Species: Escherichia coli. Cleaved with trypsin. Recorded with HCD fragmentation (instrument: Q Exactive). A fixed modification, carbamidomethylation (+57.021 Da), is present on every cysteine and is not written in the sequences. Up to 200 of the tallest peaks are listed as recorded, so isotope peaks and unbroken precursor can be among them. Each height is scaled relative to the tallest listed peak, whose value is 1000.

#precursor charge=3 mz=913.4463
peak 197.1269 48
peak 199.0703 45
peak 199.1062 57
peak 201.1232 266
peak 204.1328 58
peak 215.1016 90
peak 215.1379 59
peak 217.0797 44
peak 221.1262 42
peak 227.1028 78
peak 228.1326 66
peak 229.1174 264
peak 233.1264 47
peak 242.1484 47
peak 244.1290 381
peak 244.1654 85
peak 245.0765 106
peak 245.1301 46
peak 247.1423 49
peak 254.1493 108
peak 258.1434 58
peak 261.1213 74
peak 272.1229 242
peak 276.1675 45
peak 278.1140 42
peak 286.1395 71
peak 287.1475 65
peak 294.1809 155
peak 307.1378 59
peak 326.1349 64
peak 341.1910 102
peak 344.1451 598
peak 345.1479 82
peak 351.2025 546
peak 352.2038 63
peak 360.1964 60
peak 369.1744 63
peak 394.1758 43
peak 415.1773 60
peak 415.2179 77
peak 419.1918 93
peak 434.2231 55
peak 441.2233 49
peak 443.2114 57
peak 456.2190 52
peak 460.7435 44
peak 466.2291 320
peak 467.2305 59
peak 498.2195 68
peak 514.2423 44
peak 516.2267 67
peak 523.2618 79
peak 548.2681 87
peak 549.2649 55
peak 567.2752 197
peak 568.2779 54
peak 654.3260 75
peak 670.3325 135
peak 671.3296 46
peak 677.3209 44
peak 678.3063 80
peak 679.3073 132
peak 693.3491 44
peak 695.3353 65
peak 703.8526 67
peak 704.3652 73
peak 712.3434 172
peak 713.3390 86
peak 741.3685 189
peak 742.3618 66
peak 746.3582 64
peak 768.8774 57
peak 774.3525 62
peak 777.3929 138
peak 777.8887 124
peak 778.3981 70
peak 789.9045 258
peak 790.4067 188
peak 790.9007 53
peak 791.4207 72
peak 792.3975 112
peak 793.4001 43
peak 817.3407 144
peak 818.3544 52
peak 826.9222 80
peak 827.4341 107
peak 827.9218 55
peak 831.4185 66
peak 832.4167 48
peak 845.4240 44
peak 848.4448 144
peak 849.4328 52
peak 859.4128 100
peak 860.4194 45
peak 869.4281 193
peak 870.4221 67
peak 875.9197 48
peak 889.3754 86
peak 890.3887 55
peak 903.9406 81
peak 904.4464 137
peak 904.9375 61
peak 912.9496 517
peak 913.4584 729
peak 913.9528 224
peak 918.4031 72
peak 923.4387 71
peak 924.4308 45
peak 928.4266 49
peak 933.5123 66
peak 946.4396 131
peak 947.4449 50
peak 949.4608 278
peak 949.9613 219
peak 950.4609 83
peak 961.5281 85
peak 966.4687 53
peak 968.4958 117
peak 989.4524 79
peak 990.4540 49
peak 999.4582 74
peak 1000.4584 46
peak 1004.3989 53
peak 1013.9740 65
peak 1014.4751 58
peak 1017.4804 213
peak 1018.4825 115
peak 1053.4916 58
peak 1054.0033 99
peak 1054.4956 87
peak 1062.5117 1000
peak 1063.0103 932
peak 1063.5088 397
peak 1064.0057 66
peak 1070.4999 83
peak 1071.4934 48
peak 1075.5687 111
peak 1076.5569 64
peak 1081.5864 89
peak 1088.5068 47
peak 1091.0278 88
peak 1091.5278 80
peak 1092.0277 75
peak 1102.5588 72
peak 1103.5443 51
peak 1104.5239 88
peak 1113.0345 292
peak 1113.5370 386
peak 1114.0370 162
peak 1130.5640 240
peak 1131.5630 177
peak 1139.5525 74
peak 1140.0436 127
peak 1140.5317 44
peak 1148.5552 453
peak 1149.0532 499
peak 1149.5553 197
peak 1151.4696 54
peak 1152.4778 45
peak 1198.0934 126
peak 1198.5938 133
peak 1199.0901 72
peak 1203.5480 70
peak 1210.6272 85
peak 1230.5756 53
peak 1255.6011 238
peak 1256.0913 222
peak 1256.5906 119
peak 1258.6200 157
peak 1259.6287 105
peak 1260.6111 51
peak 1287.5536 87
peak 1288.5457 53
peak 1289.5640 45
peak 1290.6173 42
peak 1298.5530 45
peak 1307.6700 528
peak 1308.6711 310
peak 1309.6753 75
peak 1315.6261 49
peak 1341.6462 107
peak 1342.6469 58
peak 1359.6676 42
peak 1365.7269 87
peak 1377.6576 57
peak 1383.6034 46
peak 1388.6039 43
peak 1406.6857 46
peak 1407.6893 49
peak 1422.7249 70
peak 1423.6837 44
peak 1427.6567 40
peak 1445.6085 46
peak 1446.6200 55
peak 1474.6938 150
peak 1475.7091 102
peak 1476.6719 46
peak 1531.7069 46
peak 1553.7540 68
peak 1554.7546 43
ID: VEDVATPEGFDRDPELVQAFYNAR
Confidence: 0.90
Runners-up: -
Modifications: none
Monoisotopic mass: 2737.2984 Da
Precursor mass error: +6.8 ppm
Share of listed intensity explained: 46%
Species: Escherichia coli
Observed mass: 2737.317 Da
Stretches of unproven order: V1-E2, G9-D11, N22-R24
Peak assignments: 199.1062 [int TP]; 201.1232 [a2]; 215.1016 [int DV]; 217.0797 [int ED-CO]; 227.1028 [int PE]; 228.1326 [int VQ]; 229.1174 [b2]; 245.0765 [int ED]; 278.1140 [int YN]; 286.1395 [int DVA]; 326.1349 [b3-H2O]; 344.1451 [b3]; 345.1479 [b3 M+1]; 360.1964 [y3]; 415.2179 [a4]; 443.2114 [b4]; 514.2423 [b5]; 523.2618 [y4]; 670.3325 [y5]; 671.3296 [y5 M+1]; 712.3434 [b7]; 741.3685 [y6]; 789.9045 [y13^2+]; 790.4067 [y13^2+ M+1]; 869.4281 [y7]; 949.4608 [y16^2+]; 949.9613 [y16^2+ M+1]; 950.4609 [y16^2+ M+2]; 968.4958 [y8]; 999.4582 [b18^2+]; 1013.9740 [y17^2+]; 1014.4751 [y17^2+ M+1]; 1053.4916 [y18-H2O^2+]; 1054.0033 [y18-NH3^2+]; 1054.4956 [y18-NH3^2+ M+1]; 1062.5117 [y18^2+]; 1063.0103 [y18^2+ M+1]; 1063.5088 [y18^2+ M+2]; 1064.0057 [y18^2+ M+3]; 1081.5864 [y9]; 1104.5239 [y19-NH3^2+]; 1113.0345 [y19^2+]; 1113.5370 [y19^2+ M+1]; 1114.0370 [y19^2+ M+2]; 1139.5525 [y20-H2O^2+]; 1140.0436 [y20-NH3^2+]; 1148.5552 [y20^2+]; 1149.0532 [y20^2+ M+1]; 1149.5553 [y20^2+ M+2]; 1198.0934 [y21^2+]; 1198.5938 [y21^2+ M+1]; 1199.0901 [y21^2+ M+2]; 1210.6272 [y10]; 1255.6011 [y22^2+]; 1307.6700 [y11]; 1308.6711 [y11 M+1]; 1309.6753 [y11 M+2]; 1422.7249 [y12]